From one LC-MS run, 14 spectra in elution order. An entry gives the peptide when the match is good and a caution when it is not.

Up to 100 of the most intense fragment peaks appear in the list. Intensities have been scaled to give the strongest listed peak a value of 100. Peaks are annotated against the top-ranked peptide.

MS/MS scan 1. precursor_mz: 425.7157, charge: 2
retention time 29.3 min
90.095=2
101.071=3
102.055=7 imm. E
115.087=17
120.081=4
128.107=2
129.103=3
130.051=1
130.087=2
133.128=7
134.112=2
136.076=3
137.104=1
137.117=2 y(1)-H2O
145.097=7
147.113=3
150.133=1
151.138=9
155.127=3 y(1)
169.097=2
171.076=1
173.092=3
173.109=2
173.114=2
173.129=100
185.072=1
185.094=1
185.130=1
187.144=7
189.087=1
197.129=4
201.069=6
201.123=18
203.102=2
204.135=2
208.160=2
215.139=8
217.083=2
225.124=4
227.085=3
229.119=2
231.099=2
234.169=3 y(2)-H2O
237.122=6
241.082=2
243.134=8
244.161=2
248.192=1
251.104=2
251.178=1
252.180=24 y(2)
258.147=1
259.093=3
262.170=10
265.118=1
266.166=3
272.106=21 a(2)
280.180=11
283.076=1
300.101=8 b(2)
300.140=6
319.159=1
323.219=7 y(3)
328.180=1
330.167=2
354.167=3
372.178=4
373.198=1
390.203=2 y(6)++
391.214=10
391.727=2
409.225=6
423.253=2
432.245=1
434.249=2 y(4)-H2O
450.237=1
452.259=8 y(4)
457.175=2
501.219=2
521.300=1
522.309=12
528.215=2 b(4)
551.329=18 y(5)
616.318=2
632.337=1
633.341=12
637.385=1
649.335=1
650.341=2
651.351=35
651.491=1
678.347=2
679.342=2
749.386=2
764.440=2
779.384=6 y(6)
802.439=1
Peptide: AC[+125.0477]VEAPK[+8.0142], good
Neutral mass: 849.417 Da

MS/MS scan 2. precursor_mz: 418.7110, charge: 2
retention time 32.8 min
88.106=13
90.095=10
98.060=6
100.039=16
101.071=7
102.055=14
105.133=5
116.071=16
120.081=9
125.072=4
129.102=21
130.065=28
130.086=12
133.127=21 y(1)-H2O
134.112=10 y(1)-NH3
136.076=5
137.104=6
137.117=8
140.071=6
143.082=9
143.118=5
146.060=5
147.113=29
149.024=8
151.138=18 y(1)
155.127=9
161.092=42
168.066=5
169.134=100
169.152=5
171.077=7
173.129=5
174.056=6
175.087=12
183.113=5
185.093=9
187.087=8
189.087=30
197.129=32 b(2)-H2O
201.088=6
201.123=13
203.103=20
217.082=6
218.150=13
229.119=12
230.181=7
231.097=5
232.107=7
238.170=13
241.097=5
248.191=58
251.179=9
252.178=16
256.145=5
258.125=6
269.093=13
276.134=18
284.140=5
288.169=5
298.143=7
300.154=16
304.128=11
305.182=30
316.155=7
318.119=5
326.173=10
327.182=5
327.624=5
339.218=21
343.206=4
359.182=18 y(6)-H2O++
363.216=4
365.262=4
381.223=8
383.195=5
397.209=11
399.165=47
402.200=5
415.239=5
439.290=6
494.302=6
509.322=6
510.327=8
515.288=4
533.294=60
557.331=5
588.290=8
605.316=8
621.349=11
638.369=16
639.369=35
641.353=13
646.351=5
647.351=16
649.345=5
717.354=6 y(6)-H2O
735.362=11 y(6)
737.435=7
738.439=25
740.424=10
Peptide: TLGC[+125.0477]ADK[+4.0251], speculative or TSPYPGSK, speculative
More than one peptide fits the precursor and some of the fragments.
Neutral mass: 835.407 Da

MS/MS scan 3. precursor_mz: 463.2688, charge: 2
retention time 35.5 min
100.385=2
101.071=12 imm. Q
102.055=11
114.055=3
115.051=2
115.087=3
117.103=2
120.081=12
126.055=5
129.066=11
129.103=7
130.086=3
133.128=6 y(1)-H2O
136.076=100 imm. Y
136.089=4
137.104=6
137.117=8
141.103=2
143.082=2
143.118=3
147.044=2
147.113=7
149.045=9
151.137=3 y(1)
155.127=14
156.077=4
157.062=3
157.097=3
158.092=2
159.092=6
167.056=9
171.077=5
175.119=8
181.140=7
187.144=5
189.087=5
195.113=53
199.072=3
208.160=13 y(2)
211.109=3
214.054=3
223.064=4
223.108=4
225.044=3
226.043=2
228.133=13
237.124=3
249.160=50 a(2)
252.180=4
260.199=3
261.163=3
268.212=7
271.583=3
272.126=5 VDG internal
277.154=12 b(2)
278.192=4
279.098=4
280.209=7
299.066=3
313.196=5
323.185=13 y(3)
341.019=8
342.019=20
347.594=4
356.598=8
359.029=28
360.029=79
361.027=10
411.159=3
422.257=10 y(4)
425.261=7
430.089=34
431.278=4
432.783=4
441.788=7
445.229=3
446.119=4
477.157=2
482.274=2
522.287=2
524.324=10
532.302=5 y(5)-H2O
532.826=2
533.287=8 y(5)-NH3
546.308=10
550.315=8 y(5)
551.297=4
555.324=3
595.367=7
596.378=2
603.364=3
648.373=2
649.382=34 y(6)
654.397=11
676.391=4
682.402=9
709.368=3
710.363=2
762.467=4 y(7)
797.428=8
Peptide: YIVQVDGK(+4), firm
Intensity explained: 31%
Neutral mass: 924.523 Da

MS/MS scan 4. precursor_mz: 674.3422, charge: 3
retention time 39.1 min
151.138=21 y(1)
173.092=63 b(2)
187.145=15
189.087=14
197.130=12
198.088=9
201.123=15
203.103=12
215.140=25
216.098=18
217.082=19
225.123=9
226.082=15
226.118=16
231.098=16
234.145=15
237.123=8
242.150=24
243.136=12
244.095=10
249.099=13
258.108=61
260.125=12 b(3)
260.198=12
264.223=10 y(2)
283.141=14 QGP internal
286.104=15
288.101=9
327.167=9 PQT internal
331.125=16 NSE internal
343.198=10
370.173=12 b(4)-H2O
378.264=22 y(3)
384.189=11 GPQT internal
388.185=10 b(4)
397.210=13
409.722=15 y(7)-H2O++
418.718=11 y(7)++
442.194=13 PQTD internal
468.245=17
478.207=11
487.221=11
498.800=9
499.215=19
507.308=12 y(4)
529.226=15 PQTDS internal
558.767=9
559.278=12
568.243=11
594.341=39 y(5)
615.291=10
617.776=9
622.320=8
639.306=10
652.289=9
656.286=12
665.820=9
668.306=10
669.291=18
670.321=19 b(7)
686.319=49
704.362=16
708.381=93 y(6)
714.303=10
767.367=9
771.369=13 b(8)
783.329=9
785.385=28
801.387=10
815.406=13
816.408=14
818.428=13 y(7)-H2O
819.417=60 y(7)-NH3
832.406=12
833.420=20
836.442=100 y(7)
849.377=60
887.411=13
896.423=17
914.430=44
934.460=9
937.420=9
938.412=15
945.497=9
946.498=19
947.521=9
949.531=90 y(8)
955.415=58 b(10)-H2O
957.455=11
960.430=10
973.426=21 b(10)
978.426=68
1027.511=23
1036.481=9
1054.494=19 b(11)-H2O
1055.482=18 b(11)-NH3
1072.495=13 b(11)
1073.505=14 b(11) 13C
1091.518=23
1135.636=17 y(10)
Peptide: TASQGPQTDSVIQNSENIK(+4), firm
Intensity explained: 43%
Neutral mass: 2020.005 Da

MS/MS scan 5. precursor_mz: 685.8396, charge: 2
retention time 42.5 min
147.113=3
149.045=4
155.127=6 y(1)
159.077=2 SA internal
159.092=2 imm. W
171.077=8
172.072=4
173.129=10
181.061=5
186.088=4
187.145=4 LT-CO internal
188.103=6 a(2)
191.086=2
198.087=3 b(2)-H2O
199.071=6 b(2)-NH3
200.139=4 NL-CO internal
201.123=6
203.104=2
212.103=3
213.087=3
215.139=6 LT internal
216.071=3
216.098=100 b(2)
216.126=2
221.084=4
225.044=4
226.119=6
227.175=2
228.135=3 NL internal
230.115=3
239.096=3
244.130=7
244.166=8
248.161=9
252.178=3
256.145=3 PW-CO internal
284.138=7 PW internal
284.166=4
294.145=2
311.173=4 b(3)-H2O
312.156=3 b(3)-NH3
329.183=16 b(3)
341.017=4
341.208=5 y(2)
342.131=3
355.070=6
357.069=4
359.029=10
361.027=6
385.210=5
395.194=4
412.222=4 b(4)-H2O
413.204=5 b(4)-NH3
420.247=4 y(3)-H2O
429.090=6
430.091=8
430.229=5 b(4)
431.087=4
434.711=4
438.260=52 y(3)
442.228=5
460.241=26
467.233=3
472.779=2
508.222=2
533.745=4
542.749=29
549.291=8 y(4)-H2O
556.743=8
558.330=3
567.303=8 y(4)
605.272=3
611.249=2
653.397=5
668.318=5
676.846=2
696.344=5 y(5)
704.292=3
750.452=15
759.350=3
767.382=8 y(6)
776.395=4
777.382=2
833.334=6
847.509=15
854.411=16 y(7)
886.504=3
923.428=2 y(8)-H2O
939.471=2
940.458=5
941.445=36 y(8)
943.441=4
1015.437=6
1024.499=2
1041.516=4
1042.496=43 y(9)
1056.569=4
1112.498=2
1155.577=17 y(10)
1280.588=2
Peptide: TNLTSSAEEPWK(+8), firm
Intensity explained: 52%
Neutral mass: 1369.665 Da

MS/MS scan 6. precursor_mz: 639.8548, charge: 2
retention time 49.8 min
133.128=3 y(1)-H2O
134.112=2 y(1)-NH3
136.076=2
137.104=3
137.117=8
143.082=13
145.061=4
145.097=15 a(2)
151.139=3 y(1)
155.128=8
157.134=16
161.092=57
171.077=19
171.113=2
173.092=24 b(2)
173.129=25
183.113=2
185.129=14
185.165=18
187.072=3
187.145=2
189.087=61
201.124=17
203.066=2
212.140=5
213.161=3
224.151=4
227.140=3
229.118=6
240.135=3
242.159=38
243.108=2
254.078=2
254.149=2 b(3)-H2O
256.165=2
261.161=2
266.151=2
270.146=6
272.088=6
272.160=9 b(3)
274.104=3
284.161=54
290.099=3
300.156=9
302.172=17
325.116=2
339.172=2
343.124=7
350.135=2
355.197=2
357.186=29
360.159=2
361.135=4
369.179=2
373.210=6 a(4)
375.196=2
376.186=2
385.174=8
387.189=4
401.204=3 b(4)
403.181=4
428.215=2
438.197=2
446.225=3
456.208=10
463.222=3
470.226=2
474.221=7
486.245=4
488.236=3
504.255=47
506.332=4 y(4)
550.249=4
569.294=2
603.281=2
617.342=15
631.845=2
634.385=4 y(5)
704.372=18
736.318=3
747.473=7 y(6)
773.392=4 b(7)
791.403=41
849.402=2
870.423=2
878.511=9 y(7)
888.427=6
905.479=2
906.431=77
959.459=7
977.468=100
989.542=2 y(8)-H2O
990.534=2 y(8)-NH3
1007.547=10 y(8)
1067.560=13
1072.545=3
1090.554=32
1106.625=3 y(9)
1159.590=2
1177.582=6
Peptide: TAVEMLQNQLK(+4), good
Intensity explained: 11%
Neutral mass: 1277.695 Da

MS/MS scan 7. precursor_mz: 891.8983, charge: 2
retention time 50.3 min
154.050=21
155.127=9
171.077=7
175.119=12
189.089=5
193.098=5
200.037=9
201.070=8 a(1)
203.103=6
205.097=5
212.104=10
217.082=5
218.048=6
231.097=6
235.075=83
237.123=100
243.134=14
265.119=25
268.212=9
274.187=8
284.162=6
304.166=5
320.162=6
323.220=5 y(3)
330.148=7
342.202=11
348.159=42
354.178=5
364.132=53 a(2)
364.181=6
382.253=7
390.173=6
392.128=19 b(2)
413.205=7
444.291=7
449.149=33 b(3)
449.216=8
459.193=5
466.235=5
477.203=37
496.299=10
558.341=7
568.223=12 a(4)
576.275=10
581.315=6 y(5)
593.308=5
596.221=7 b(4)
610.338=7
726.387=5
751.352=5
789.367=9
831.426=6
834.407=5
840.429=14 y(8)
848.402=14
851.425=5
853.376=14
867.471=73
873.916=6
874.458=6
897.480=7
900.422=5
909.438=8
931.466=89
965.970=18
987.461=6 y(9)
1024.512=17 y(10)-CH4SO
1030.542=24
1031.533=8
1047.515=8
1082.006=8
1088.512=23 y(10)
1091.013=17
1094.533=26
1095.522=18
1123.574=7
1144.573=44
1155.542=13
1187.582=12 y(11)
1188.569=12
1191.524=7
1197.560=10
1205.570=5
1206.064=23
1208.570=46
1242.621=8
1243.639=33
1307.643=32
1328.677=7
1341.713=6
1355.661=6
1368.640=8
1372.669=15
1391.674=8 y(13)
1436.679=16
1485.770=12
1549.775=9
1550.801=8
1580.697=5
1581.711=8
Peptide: C[+125.0477]YGFVTM[+15.9949]STAEEATK[+4.0251], good
Neutral mass: 1781.782 Da

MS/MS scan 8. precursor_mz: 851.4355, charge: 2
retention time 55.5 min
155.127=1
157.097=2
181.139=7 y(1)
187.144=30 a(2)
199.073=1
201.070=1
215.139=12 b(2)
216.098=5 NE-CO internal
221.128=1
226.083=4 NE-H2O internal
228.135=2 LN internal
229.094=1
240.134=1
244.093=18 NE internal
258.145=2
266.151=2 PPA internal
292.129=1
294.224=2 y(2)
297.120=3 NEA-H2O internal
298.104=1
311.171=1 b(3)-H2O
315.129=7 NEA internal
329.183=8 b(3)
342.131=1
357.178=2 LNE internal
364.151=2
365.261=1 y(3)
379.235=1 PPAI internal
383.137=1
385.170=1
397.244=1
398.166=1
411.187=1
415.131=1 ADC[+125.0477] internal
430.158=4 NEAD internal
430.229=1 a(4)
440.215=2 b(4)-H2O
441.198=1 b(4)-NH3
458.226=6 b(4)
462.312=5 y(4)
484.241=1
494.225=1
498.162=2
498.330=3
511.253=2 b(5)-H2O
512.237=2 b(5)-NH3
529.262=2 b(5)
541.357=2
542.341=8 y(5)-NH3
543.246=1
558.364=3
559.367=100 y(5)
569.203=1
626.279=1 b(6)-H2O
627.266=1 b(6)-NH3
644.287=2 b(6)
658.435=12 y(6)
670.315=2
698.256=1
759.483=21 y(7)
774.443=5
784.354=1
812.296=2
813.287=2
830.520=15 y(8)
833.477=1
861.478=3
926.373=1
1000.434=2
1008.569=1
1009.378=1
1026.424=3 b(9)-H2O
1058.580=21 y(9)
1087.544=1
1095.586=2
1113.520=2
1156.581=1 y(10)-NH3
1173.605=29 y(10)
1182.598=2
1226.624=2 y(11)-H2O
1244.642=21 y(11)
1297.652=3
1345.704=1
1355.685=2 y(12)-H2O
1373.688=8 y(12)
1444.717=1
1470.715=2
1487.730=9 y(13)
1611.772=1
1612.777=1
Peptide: TLNEADC[+125.0477]ATVPPAIR[+6.0201], good
Neutral mass: 1700.856 Da

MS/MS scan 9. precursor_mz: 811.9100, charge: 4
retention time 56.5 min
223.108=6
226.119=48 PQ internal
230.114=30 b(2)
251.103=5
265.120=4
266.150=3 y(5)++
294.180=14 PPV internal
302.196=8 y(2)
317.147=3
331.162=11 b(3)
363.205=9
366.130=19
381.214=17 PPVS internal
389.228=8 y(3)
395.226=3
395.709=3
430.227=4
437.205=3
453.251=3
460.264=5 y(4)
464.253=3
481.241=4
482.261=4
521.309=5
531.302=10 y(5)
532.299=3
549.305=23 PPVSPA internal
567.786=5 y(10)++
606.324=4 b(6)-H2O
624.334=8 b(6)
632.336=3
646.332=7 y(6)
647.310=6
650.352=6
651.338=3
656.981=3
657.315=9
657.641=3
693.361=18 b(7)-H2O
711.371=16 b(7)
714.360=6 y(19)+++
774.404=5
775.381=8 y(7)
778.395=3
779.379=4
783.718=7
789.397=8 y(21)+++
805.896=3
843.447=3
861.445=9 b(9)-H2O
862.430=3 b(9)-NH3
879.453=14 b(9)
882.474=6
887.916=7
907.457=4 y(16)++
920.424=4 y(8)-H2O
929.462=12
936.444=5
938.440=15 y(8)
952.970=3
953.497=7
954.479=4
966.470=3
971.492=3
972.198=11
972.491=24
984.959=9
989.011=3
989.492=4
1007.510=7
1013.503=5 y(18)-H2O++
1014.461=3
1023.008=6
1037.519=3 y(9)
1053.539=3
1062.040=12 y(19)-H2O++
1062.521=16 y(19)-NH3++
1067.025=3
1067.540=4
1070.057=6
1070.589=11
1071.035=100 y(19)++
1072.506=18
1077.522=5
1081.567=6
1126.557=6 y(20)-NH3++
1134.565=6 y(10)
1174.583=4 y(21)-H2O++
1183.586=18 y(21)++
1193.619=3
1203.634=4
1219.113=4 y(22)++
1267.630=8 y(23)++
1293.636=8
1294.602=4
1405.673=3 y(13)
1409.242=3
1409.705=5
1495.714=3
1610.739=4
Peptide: TQTPPVSPAPQPTEER(+10)LPSSPVYEDAASFK(+8), firm
Intensity explained: 59%
Neutral mass: 3243.611 Da

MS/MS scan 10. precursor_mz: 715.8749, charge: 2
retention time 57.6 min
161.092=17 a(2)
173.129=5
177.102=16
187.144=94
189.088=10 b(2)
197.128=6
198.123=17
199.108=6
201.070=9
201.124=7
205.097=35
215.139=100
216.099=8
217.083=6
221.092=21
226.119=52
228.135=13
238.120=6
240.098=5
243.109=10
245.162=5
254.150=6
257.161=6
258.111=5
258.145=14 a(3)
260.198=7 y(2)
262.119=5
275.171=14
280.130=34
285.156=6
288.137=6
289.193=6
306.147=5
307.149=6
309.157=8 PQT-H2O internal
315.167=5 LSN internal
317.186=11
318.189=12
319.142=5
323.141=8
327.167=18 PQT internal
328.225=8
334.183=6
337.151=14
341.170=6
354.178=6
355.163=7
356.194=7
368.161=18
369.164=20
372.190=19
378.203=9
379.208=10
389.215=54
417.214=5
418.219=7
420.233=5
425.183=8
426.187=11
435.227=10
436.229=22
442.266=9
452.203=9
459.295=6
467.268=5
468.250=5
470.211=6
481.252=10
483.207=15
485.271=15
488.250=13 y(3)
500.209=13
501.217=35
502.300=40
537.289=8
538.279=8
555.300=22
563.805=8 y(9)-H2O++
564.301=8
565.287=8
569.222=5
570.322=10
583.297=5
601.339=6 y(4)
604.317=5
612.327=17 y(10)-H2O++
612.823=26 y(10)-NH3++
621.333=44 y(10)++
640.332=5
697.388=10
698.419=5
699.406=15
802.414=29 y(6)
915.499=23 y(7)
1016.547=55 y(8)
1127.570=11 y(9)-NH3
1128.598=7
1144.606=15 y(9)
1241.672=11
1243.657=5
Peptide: TSPQTLSNLC[+125.0477]LK at M+1, good
Neutral mass: 1429.735 Da (M+1 peak)

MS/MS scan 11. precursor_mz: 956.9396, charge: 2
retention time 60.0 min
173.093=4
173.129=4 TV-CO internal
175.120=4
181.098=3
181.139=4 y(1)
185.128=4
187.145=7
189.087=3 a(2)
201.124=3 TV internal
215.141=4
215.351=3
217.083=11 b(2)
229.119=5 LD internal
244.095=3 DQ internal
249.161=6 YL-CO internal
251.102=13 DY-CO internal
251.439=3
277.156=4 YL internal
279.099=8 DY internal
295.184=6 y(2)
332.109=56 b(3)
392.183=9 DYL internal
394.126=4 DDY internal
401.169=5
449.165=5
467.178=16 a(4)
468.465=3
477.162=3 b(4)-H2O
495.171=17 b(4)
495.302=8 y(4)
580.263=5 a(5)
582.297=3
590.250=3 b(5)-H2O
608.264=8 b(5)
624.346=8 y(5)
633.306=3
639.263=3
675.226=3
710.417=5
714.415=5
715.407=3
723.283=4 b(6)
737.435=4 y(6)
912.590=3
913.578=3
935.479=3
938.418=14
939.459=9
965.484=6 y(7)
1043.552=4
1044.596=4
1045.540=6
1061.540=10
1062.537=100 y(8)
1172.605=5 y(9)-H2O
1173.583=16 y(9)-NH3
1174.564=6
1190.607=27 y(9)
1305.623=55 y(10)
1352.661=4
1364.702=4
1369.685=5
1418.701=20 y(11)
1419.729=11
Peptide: TDDYLDQPC[+125.0477]LETVNR[+6.0201], good
Neutral mass: 1911.865 Da

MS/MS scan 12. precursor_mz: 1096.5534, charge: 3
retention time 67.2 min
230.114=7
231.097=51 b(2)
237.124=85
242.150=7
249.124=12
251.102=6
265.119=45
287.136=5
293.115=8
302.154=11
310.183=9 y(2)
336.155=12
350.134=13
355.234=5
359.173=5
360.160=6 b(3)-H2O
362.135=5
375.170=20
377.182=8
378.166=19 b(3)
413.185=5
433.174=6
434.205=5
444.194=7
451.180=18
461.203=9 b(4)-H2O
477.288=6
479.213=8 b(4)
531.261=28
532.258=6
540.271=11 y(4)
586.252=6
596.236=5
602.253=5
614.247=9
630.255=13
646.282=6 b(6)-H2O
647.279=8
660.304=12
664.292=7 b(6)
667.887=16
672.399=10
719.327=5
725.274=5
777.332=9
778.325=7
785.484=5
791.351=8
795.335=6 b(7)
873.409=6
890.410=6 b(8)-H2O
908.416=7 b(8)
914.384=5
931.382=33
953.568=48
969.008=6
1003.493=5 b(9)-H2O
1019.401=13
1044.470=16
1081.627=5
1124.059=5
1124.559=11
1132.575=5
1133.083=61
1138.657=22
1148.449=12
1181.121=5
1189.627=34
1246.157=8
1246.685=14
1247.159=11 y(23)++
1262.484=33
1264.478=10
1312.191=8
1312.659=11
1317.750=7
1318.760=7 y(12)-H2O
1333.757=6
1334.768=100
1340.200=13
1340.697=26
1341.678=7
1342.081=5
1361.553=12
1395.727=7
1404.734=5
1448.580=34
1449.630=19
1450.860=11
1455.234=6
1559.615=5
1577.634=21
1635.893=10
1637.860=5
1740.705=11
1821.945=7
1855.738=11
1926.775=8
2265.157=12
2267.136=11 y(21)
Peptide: TEFTQGMILPTMNGESVDPVGQPALK(+6)TEER(+6), good
Intensity explained: 13%
Neutral mass: 3286.638 Da

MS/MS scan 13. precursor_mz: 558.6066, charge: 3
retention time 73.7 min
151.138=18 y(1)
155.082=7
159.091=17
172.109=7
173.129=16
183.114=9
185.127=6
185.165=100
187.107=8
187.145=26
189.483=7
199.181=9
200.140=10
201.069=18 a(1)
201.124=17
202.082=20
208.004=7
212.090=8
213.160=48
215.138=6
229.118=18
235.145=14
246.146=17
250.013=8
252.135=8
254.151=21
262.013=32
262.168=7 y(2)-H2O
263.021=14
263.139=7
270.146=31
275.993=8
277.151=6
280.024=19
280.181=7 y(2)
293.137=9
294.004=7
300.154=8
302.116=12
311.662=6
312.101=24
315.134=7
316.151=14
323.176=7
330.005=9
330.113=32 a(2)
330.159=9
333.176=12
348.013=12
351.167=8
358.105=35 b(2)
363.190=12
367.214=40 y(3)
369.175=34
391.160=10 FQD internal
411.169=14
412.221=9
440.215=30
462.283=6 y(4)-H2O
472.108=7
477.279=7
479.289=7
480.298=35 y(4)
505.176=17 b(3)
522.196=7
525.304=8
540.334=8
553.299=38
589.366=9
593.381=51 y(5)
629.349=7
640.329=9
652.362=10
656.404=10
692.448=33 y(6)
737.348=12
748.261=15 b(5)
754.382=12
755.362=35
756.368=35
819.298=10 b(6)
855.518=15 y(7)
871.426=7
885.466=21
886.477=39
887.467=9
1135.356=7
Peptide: C[+125.0477]EFQDAYVLLSEK[+4.0251], good
Neutral mass: 1672.798 Da

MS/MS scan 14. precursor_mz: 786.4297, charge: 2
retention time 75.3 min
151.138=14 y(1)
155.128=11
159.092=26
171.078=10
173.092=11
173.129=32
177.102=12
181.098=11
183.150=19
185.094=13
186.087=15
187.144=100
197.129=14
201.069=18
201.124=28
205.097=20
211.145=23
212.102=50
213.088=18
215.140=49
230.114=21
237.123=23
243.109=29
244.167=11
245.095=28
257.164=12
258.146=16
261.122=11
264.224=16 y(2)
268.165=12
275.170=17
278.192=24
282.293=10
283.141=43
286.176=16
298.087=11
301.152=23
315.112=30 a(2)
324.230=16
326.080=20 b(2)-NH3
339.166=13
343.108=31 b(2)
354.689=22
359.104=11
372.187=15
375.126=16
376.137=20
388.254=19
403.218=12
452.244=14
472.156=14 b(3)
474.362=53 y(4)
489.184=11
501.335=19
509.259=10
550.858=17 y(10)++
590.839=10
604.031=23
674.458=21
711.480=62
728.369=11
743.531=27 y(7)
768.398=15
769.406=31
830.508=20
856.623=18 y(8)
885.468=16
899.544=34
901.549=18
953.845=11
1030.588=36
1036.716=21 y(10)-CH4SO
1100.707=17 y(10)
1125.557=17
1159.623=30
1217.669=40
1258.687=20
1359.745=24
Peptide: NC[+125.0477]EPM[+15.9949]IGLVPILK[+4.0251], fair
Neutral mass: 1570.845 Da

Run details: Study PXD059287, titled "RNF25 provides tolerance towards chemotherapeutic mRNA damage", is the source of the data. Sample from Homo sapiens. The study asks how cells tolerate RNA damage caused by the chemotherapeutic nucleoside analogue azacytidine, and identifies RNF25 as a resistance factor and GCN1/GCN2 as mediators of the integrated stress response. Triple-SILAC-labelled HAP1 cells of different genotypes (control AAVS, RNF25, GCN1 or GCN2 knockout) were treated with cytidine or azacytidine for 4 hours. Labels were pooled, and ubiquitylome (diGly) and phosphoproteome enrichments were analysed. Recorded for this sample: strain: HAP1; material: cells; dose: 5 µM; time: 4 hours; extract: diGly (ubiquitin remnant) peptide enrichment. Cleavage enzyme: trypsin. Instrument: Q Exactive Plus; fragmentation: HCD.